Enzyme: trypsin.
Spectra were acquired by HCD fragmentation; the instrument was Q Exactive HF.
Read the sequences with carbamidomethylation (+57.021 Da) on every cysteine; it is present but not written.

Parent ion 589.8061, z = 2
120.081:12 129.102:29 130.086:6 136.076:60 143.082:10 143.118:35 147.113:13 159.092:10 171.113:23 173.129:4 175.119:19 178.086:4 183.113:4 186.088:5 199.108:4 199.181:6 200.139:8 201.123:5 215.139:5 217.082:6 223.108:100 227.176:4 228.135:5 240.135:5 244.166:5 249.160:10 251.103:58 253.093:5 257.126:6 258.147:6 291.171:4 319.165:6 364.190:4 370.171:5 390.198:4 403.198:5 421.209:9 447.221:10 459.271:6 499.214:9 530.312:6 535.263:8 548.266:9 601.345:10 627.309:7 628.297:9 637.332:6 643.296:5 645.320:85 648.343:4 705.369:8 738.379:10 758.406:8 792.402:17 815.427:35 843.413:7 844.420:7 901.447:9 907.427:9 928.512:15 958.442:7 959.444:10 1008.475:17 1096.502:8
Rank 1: SYIGLPTGNEK
Estimated probability: 0.99
Not ruled out: none
Calculated monoisotopic mass: 1177.5979 Da
Precursor mass error: -0.2 ppm
Share of listed intensity explained: 64%
What each peak is: 129.102 y1-H2O; 130.086 y1-NH3; 136.076 imm. Y; 143.118 internal IG-CO; 147.113 y1; 171.113 internal IG; 199.108 internal PT; 223.108 a2; 251.103 b2; 258.147 y2-H2O; 364.190 b3; 370.171 internal PTGN; 390.198 y3; 403.198 b4-H2O; 421.209 b4; 447.221 y4; 499.214 internal PTGNE; 548.266 y5; 627.309 y6-H2O; 628.297 y6-NH3; 645.320 y6; 758.406 y7; 815.427 y8; 928.512 y9